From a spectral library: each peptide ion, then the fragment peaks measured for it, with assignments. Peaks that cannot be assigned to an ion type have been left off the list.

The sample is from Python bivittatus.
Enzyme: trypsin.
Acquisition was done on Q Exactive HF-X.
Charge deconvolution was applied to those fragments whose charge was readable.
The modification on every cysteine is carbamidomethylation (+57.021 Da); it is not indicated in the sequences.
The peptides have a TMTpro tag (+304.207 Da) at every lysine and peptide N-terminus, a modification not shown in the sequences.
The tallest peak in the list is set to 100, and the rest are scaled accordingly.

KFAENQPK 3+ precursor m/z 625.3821
<peaks>
305.215/19 <cleaved tag>
451.320/18 <y1>
548.373/100 <y2>
658.422/4 <y3-18>
659.405/12 <y3-17>
676.433/4 <y3>
709.522/8 <a1>
737.517/16 <b1>
790.474/10 <y4>
856.590/6 <a2>
884.585/12 <b2>
919.520/7 <y5>
927.627/6 <a3>
955.623/16 <b3>
990.555/7 <y6>
1056.671/6 <a4>
1084.665/19 <b4>
1137.625/11 <y7>
1170.713/5 <a5>
1198.709/30 <b5>
1298.770/20 <a6>
1326.768/36 <b6>
1874.135/38 <precursor>
</peaks>
Confidence: firm, 99%

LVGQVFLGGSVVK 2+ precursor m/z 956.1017
<peaks>
120.081/9 <imm. F>
285.155/5 <VGQ internal>
305.214/29 <cleaved tag>
390.304/21 <a1>
418.299/60 <b1>
451.320/79 <y1>
489.372/5 <a2>
517.367/38 <b2>
550.389/30 <y2>
574.388/13 <b3>
649.457/7 <y3>
674.452/9 <a4>
702.447/41 <b4>
736.488/9 <y4>
773.522/7 <a5>
793.511/14 <y5>
801.516/44 <b5>
850.532/42 <y6>
920.595/5 <a6>
948.589/30 <b6>
963.617/19 <y7>
1061.668/23 <b7>
1110.684/26 <y8>
1118.689/9 <b8>
1209.751/11 <y9>
1244.731/5 <b10-18>
1262.741/10 <b10>
1343.801/7 <b11-18>
1361.813/6 <b11>
1394.834/15 <y11>
1460.881/10 <b12>
1493.903/12 <y12>
1911.193/100 <precursor>
</peaks>
Confidence: firm, 99%

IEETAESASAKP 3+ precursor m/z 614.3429
<peaks>
116.071/19 <y1>
141.066/4 <SA-18 internal>
159.076/10 <SA internal>
173.092/8 <TA internal>
199.071/13 <ES-18 internal>
201.087/18 <AE internal>
217.082/3 <ES internal>
270.108/18 <AES-18 internal>
288.119/3 <AES internal>
302.135/3 <ETA internal>
305.214/62 <cleaved tag>
418.299/30 <b1>
504.347/21 <AK internal>
547.341/30 <b2>
548.373/25 <y2>
573.368/3 <SAK-18 internal>
591.379/46 <SAK internal>
619.410/8 <y3>
648.388/4 <a3>
662.416/12 <ASAK internal>
676.384/60 <b3>
706.442/11 <y4>
749.434/4 <a4>
759.420/100 <b4-18>
777.431/89 <b4>
820.473/6 <a5>
830.458/52 <b5-18>
848.469/63 <b5>
949.519/4 <a6>
959.500/5 <b6-18>
977.511/33 <b6>
1046.533/22 <b7-18>
1064.542/9 <b7>
</peaks>
Confidence: firm, 99%